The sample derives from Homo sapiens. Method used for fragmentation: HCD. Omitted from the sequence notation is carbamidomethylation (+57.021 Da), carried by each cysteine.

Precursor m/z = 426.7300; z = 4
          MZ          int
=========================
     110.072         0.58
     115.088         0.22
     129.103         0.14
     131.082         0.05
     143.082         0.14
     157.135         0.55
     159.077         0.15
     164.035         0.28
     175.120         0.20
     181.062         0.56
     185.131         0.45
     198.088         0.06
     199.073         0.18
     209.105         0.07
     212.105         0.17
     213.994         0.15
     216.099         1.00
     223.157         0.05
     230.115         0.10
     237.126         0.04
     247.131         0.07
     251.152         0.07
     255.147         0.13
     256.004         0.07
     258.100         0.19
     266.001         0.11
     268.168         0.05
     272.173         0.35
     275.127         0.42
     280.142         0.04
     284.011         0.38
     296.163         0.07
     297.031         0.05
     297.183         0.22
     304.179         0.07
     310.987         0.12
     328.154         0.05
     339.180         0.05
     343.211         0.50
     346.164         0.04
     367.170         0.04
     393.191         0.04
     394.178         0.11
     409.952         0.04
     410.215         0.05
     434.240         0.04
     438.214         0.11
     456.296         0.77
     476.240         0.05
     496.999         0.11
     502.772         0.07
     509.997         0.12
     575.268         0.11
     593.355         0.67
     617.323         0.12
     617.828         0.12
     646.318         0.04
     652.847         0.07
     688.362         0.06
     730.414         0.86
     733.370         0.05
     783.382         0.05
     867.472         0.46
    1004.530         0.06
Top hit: SQLAASAAHHHHLAPR [0.99]
Elemental formula: C73H114N28O20
Precursor mass error: +8.5 ppm
Matched intensity: 74%
Backbone bonds with an ion: 12 of 15
Protein's organism: Homo sapiens
Measured neutral mass: 1702.891 Da
Residues whose order the peaks leave open: S1-Q2, S6-A8
Explained peaks:
110.072 H immonium
115.088 int(AA-CO)
131.082 int(AS-CO)
143.082 int(AA)
157.135 int(LA-CO)
159.077 int(AS)
175.120 y1
185.131 int(LA)
198.088 b2-H2O
199.073 b2-NH3
209.105 int(AH)
212.105 int(AAS-H2O)
216.099 b2
223.157 int(HL-CO)
230.115 int(AAS)
247.131 int(HH-CO)
251.152 int(HL)
255.147 y2-NH3
272.173 y2
275.127 int(HH)
280.142 int(AAH)
297.183 y5²⁺
343.211 y3
346.164 int(AHH)
410.215 b9-H2O²⁺
434.240 y7²⁺
456.296 y4
502.772 y8²⁺
593.355 y5
617.323 y11²⁺
617.828 y11²⁺ M+1
652.847 y12²⁺
688.362 y13²⁺
730.414 y6
867.472 y7
1004.530 y8